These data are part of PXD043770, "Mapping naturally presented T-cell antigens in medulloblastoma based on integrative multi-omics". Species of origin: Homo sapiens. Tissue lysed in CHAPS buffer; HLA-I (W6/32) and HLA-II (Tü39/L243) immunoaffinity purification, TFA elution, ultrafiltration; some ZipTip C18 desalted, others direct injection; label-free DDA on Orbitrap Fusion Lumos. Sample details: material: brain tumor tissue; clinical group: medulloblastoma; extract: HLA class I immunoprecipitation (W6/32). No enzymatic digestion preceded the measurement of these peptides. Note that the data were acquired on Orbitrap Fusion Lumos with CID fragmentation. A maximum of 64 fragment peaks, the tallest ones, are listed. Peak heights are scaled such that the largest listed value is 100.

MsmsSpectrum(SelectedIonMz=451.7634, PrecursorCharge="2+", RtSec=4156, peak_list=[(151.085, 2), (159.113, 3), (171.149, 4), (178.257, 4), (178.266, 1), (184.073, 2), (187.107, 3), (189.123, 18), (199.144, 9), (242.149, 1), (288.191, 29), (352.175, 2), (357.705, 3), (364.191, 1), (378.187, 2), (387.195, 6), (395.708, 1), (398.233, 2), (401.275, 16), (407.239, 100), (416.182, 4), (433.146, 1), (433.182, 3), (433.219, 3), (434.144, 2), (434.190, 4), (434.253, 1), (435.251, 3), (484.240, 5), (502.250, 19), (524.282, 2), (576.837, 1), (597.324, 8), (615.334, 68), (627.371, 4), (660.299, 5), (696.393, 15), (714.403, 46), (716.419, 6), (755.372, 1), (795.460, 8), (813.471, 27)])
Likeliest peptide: SVSDIIVVA (near certain)
Modifications: none | Formula: C40H71N9O14 | Monoisotopic mass: 901.5120 Da | Precursor mass error: +0.2 ppm | Share of listed intensity explained: 63% | Backbone bonds with an ion: 5 of 8 | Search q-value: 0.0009 | Protein match: Transmembrane protein 98 (TMEM98, Q9Y2Y6) | Organism: Homo sapiens | Neutral mass: 901.512 Da
Fragment matches:
615.334  b6
714.403  b7
288.191  y3
813.471  b8
502.250  b5
189.123  y2
401.275  y4
696.393  b7-H2O
199.144  internal-VV
795.460  b8-H2O
597.324  b6-H2O
716.419  y7
484.240  b5-H2O
171.149  internal-VV-CO
187.107  b2
159.113  a2